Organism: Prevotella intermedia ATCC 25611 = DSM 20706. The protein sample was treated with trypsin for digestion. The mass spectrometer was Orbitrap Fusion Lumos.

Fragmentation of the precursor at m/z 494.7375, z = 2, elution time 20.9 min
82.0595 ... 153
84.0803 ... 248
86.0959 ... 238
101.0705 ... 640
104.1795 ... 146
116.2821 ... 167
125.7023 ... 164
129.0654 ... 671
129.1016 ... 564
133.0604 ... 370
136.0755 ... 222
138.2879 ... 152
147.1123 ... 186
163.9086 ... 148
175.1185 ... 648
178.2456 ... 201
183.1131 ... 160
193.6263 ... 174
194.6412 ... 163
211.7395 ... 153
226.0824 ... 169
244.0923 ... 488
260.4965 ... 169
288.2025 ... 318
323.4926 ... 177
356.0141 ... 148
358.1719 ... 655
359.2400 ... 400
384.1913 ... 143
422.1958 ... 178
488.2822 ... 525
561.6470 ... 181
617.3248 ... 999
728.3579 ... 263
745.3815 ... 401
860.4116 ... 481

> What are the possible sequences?
GADQEEAIR (confidence 0.99)

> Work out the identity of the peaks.
immonium L/I: 86.10
a2: 101.07
b2: 129.07
y1: 175.12
b3-18: 226.08
b3: 244.09
y2: 288.20
y3: 359.24
y7-17^2: 422.20
y4: 488.28
y5: 617.32
y6-17: 728.36
y6: 745.38
y7: 860.41